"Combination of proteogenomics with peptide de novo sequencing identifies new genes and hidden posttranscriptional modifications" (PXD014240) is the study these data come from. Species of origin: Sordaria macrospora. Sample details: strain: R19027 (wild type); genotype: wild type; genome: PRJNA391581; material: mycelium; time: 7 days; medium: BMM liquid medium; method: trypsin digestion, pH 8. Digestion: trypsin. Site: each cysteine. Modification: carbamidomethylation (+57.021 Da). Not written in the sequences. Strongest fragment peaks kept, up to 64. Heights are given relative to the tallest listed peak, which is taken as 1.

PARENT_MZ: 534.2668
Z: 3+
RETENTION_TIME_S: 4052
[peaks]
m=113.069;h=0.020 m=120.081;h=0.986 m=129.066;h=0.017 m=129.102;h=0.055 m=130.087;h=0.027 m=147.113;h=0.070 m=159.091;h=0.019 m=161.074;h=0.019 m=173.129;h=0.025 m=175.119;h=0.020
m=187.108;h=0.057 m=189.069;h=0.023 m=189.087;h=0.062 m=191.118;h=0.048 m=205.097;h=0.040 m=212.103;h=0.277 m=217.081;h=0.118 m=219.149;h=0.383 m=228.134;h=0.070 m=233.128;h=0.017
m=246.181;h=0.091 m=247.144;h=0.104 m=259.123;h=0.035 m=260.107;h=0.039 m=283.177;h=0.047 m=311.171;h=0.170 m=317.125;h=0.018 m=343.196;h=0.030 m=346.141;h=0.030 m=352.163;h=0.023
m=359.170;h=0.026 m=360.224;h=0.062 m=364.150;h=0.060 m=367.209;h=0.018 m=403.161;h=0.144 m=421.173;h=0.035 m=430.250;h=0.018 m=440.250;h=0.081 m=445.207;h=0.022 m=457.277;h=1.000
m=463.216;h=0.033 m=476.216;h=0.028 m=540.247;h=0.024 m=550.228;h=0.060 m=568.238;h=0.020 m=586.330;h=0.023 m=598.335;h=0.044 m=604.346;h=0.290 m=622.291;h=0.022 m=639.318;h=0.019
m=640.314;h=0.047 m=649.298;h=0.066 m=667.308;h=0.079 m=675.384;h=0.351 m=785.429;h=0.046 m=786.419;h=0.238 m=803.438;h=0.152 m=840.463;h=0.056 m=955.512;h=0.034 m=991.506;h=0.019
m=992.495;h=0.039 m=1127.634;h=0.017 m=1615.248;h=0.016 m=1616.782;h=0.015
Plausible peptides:
  FVSEFGMQAFPNVK [99%]
Modifications: none
Molecular formula: C75H109N17O20S
Protein's organism: Sordaria macrospora
Neutral mass: 1599.779 Da
Residues whose order the peaks leave open: F1-V2, S3-E4
Annotated peaks: 120.081 = imm(F); 129.102 = y1-H2O; 130.087 = y1-NH3; 147.113 = y1; 161.074 = internal-GM-CO; 187.108 = internal-VS; 189.069 = internal-GM; 189.087 = internal-SE-CO; 205.097 = internal-FG; 212.103 = internal-PN; 217.081 = internal-SE; 219.149 = a2; 246.181 = y2; 247.144 = b2; 260.107 = internal-MQ; 311.171 = internal-PNV; 317.125 = internal-GMQ; 343.196 = y3-NH3; 346.141 = internal-SEF-H2O; 359.170 = internal-FPN; 360.224 = y3; 364.150 = internal-SEF; 421.173 = internal-SEFG; 440.250 = y4-NH3; 445.207 = b4-H2O; 457.277 = y4; 463.216 = b4; 604.346 = y5; 639.318 = a6; 649.298 = b6-H2O; 667.308 = b6; 675.384 = y6; 786.419 = y7-NH3; 803.438 = y7; 991.506 = y9